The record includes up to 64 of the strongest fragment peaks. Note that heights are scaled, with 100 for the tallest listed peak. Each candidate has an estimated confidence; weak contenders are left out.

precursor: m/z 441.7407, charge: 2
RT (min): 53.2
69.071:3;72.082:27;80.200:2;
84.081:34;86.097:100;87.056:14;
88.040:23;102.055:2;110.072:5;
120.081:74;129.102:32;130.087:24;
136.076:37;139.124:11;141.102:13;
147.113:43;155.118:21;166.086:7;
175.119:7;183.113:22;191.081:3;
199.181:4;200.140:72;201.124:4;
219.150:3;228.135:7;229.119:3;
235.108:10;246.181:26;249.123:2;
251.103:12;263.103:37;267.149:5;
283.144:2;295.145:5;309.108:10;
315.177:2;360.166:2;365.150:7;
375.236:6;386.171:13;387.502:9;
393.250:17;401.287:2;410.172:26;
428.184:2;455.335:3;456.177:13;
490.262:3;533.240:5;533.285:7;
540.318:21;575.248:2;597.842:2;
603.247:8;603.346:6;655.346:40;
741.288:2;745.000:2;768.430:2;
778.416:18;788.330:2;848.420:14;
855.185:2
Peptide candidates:
1. NLDFFVK (85%)
2. NIDFFVK (10%)
The I/L forms fit the peaks equally well.
Modified residues: none
Intensity explained: 68%
Bond coverage: 6 of 6
Assigned peaks (best match):
- y1+, 147.113
- y2+, 246.181
- y3+, 393.250
- y4+, 540.318
- y5+, 655.346
- y6+, 768.430
- b2+, 228.135
- y1-H2O+, 129.102
- y1-NH3+, 130.087
- a1+, 87.056
- a2+, 200.140
- int LD-CO, 201.124
- int LD, 229.119
- int DF-CO, 235.108
- int DF, 263.103
- int FF-CO, 267.149
- int FF, 295.145
- int DFF, 410.172
- immonium V, 72.082
- immonium K-NH3, 84.081
- immonium L/I, 86.097
- immonium D, 88.040
- immonium F, 120.081

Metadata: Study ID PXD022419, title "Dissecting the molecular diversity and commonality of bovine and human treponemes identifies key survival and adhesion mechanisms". Recorded for this sample: organism: Treponema phagedenis; material: cell pellet. Protease for the digest: trypsin. Mass spectrometer: Q Exactive.